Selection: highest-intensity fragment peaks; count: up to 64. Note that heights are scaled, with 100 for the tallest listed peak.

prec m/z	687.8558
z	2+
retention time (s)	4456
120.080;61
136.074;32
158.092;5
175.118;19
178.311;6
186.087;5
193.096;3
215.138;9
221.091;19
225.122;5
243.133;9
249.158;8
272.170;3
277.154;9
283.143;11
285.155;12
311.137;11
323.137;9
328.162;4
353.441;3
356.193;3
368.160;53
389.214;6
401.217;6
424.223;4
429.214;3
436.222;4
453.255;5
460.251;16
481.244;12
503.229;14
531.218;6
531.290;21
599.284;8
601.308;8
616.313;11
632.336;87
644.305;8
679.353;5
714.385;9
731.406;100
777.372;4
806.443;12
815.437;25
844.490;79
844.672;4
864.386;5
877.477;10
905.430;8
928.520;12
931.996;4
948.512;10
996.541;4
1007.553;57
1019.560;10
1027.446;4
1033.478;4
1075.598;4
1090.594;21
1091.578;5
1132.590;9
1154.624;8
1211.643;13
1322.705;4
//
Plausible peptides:
1. YGFYLVTAAVDR 0.99
Modified residues: none; Chemical formula: C65H95N15O18; Monoisotopic mass: 1373.6980 Da; Explained intensity: 72%; Neutral mass: 1373.697 Da; Residues whose order the peaks leave open: V10-D11
Explained peaks: 175.118 y1; 389.214 y3; 460.251 y4; 531.290 y5; 632.336 y6; 731.406 y7; 844.490 y8; 1007.553 y9; 1154.624 y10; 1211.643 y11; 221.091 b2; 368.160 b3; 531.218 b4; 644.305 b5; 158.092 y1-NH3; 714.385 y7-NH3; 193.096 a2; 503.229 a4; 616.313 a5; 249.158 internal YL-CO; 277.154 internal YL; 283.143 internal FY-CO; 311.137 internal FY; 424.223 internal FYL; 481.244 internal GFYL; 120.080 imm(F); 136.074 imm(Y)

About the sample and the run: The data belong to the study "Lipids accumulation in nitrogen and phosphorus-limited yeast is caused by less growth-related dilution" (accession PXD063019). Species listed for the study: Yarrowia lipolytica and Rhodotorula toruloides. Conditions of this sample: strain: IFO0880; material: cells; method: label-free data-dependent acquisition, Orbitrap Fusion Lumos. Digest: trypsin. The method of fragmentation was HCD.